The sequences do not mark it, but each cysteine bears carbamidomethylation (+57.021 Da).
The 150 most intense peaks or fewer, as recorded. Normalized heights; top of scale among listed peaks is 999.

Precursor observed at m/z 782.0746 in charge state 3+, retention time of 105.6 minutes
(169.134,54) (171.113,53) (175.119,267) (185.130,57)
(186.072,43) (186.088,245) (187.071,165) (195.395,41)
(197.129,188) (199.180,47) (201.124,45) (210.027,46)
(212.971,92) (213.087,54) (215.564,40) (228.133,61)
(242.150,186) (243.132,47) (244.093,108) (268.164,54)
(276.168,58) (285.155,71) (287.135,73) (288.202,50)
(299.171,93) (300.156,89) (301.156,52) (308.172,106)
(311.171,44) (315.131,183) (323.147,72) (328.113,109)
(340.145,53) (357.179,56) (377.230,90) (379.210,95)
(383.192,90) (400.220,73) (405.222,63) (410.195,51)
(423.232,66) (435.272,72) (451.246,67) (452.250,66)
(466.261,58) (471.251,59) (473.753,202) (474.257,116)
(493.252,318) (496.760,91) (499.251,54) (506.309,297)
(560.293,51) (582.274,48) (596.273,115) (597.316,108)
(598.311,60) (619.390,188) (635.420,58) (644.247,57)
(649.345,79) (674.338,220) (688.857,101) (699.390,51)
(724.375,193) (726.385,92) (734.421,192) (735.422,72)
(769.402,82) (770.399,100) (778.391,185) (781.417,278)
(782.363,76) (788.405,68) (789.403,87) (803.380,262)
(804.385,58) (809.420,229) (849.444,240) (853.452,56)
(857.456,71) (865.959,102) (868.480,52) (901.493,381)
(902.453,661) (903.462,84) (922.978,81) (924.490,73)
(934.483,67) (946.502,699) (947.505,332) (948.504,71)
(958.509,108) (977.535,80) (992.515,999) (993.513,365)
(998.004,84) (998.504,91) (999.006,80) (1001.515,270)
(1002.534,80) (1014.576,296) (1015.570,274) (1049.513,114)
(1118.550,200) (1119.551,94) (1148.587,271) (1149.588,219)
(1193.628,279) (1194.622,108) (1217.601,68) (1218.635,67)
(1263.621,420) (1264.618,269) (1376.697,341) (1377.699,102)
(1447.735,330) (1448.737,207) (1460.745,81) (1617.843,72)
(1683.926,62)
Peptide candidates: {"AGGELANIGLALDFVVENHFTR via the M+1 peak": "90%"}
Monoisotopic mass: 2342.2019 Da | Intensity explained: 39% | Cleavages seen: 18 of 21 | From protein: Collagen alpha-3(VI) chain (COL6A3, P12111) | Location: 315-336 | Protein's organism: Homo sapiens | Measured neutral mass: 2343.202 Da (M+1 peak) | Order taken from the database: A1-G3, G9-L10
Interpreted peaks: y1 at 175.12, b3 at 186.09, int GLA at 242.15, int GGE at 244.09, y2 at 276.17, int NIG at 285.16, a4 at 287.14, int LAN at 299.17, int GEL at 300.16, b4 at 315.13, int GGEL at 357.18, y3-H2O at 405.22, b5-H2O at 410.20, y3 at 423.23, b6 at 499.25, y4 at 560.29, b7-NH3 at 596.27, y5 at 674.34, y11++ at 688.86, y12++ at 724.38, b8 at 726.39, y6 at 803.38, y6 isotope at 804.39, y14++ at 809.42, y15-NH3++ at 857.46, y15++ at 865.96, y7 at 902.45, y7 isotope at 903.46, y16++ at 922.98, y17++ at 958.51, y8 at 1001.52, y9 at 1148.59, y9 isotope at 1149.59, y10 at 1263.62, y10 isotope at 1264.62, y11 at 1376.70, y11 isotope at 1377.70, y12 at 1447.74, y12 isotope at 1448.74, y14 at 1617.84

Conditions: Sampled organism(s): Homo sapiens. Experimental condition: material: lung tissue; clinical group: lung adenocarcinoma tumor; method: nanoLC-MS/MS, Q Exactive Plus, data-dependent, label-free. Fragmentation: HCD.